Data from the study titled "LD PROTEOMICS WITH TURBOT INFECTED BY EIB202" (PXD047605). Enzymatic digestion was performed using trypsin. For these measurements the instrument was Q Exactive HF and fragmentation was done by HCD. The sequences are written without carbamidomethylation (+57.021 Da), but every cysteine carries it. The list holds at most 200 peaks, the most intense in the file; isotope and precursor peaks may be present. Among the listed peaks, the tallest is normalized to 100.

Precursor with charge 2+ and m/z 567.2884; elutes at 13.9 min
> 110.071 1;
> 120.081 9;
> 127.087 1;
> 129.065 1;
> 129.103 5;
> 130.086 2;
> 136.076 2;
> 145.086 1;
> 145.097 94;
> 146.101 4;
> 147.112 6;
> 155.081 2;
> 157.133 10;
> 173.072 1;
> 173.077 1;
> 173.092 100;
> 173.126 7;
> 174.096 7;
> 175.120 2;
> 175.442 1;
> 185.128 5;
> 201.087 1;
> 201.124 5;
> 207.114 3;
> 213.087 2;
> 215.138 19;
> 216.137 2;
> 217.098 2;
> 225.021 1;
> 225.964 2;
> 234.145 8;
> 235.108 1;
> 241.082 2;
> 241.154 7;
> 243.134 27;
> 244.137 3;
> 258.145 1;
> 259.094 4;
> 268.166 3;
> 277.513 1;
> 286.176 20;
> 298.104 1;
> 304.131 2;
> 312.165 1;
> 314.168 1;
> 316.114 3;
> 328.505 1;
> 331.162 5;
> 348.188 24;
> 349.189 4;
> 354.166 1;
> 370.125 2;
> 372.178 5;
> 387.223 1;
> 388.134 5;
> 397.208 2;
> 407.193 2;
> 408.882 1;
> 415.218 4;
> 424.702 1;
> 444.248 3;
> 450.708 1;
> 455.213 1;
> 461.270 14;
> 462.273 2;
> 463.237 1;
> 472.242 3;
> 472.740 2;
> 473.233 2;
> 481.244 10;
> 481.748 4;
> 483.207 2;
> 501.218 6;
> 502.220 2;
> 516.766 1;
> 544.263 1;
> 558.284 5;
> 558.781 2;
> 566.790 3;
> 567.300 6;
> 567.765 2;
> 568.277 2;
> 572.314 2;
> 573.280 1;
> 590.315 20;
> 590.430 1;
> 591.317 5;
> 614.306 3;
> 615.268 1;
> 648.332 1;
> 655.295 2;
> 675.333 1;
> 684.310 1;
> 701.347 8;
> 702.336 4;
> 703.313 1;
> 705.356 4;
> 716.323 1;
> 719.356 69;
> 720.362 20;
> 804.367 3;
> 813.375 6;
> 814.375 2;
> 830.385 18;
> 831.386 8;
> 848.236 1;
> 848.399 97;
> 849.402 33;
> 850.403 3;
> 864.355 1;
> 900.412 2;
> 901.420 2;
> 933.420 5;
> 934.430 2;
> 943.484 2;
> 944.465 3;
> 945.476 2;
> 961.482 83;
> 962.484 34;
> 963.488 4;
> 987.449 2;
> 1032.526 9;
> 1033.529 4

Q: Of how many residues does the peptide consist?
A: A total of 10 residues.

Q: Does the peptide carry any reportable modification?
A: No.

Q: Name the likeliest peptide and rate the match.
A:
  TALEEEINSK - high

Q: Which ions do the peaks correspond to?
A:
  147.11 y1
  234.15 y2
  348.19 y3
  461.27 y4
  590.32 y5
  719.36 y6
  848.40 y7
  424.70 y7 2+
  961.48 y8
  481.24 y8 2+
  1032.53 y9
  516.77 y9 2+
  173.09 b2
  286.18 b3
  415.22 b4
  544.26 b5
  129.10 y1-H2O
  130.09 y1-NH3
  216.14 y2-H2O
  331.16 y3-NH3
  444.25 y4-NH3
  701.35 y6-H2O
  702.34 y6-NH3
  830.39 y7-H2O
  944.47 y8-NH3
  472.24 y8-H2O 2+
  155.08 b2-H2O
  268.17 b3-H2O
  397.21 b4-H2O
  655.30 b6-H2O
  145.10 a2
  387.22 a4
  558.28 prec-H2O 2+
  157.13 int(AL-CO)
  185.13 int(AL)
  215.14 int(LE-CO)
  241.08 int(EE-H2O)
  243.13 int(LE)
  259.09 int(EE)
  314.17 int(ALE)
  354.17 int(LEE-H2O)
  370.13 int(EEE-H2O)
  372.18 int(LEE)
  388.13 int(EEE)
  501.22 int(LEEE)
  146.10 a2 13C
  174.10 b2 13C
  244.14 int(LE) 13C
  349.19 y3 13C
  462.27 y4 13C
  472.74 y8-H2O 2+ 13C
  481.75 y8 2+ 13C
  502.22 int(LEEE) 13C
  558.78 prec-H2O 2+ 13C
  591.32 y5 13C
  720.36 y6 13C
  831.39 y7-H2O 13C
  849.40 y7 13C
  850.40 y7 13C2
  945.48 y8-NH3 13C
  962.48 y8 13C
  963.49 y8 13C2
  1033.53 y9 13C

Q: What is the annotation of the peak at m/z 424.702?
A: For m/z 424.702, the assignment is y7 2+: the last 7 residues (EEEINSK), charge 2+.